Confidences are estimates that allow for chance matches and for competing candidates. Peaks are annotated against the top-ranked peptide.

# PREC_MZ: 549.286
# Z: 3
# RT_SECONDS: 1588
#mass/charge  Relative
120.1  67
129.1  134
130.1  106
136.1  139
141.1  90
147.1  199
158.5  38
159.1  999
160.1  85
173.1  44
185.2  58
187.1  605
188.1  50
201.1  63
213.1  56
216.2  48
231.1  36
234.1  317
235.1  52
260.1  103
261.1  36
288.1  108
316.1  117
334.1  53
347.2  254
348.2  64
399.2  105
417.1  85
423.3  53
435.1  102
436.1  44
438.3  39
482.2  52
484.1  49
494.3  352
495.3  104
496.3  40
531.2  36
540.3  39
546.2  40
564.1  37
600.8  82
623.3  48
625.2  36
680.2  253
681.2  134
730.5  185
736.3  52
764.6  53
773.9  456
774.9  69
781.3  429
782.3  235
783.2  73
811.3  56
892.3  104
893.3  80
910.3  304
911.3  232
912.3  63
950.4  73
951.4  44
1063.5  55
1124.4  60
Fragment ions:
- 129.1: y1-18
- 136.1: immonium Y
- 147.1: y1
- 159.1: a2
- 187.1: b2
- 216.2: a3
- 260.1: y2
- 423.3: y3
- 494.3: y4
- 495.3: y4 iso1
- 600.8: y10^2+
- 623.3: y5
- 730.5: y13^2+
- 736.3: y6
- 773.9: y14^2+
- 811.3: b8
- 892.3: b9-18
- 910.3: b9
- 950.4: y8
- 951.4: y8 iso1
- 1063.5: y9
Proposed sequence: VSGSDHLDVLEAYLK (near certain)
Calculated mass: 1644.8359 Da | Matched intensity: 51% | Bonds covered: 12 of 14 | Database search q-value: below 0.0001 | Source protein: Telomere-associated protein RIF1 (Rif1, Q9XZ34) | Position in protein: 400-414 | Taxon: Drosophila melanogaster | Precursor neutral mass: 1644.836 Da

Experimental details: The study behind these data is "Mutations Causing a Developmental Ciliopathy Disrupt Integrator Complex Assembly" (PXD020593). Species in the dataset: Drosophila melanogaster and Homo sapiens. Enzyme used for proteolysis: trypsin. Instrument used: Orbitrap Fusion. Fragment m/z values are accurate only to about 0.5.